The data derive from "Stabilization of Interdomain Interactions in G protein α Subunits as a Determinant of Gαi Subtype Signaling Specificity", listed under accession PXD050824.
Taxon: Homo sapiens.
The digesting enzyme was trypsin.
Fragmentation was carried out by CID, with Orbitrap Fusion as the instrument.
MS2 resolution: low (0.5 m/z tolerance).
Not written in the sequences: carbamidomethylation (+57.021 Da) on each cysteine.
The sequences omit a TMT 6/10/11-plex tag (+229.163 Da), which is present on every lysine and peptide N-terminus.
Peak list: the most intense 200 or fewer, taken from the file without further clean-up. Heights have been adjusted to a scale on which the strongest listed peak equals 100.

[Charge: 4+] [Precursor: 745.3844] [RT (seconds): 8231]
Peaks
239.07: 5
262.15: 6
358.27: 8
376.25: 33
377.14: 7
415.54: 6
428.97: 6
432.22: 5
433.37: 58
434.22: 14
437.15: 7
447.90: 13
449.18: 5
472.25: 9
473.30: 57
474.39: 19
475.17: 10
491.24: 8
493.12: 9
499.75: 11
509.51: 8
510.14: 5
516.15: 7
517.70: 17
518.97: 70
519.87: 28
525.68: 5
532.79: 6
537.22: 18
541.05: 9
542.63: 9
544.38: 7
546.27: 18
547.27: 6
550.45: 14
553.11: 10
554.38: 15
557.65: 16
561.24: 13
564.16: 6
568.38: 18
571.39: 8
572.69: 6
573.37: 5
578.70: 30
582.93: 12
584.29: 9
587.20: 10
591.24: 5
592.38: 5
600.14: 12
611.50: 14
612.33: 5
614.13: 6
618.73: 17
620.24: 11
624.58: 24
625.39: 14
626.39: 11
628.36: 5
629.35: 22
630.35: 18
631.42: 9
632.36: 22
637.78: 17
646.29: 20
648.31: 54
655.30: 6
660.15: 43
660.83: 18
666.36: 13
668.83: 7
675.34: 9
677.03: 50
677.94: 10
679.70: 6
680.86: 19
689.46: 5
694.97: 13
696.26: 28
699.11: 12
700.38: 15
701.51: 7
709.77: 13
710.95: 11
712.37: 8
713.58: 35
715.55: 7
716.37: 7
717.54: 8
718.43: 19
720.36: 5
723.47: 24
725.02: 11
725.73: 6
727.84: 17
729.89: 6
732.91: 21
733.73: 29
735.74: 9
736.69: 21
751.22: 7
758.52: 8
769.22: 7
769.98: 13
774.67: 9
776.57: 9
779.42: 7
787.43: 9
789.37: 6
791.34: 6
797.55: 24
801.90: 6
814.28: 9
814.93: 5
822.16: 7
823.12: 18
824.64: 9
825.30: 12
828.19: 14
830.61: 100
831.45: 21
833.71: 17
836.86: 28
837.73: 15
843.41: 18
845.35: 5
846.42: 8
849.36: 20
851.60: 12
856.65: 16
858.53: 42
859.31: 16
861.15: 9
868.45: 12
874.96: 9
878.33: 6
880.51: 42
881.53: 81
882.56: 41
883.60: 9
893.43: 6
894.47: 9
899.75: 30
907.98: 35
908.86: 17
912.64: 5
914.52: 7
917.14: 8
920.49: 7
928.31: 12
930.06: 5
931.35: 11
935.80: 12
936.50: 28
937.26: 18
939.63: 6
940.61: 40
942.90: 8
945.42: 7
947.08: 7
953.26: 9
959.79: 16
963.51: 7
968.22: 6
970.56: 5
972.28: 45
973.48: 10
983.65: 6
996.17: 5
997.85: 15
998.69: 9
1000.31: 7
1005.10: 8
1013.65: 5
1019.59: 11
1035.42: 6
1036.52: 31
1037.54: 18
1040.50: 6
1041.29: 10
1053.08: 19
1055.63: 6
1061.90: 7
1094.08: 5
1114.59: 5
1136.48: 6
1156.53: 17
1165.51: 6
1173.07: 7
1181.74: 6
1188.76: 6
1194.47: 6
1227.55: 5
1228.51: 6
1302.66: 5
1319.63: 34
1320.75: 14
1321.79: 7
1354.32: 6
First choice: NIGDINQDGYPDIAVGAPYDDLGK (prob. 99%)
Mods: only the fixed ones
Monoisotopic mass: 2977.5075 Da
Backbone bonds with an ion: 14 of 23
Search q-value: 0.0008
Protein's organism: Homo sapiens
Neutral mass: 2977.508 Da
Peak labels: y_1 (376.25) | y_2 (433.37) | y_3 (546.27) | y_5 (776.57) | y_6 (939.63) | y_7 (1036.52) | y_7^2 (518.97) | y_14^2 (830.61) | y_16^2 (940.61) | b_4 (629.35) | b_9 (1156.53) | b_10 (1319.63) | b_13^2 (823.12) | b_14^2 (858.53) | b_15^2 (907.98) | b_16^2 (936.50) | b_17^2 (972.28) | y_1 13C (377.14) | y_2 13C (434.22) | y_3 13C (547.27) | y_7 13C (1037.54) | b_10 13C (1320.75)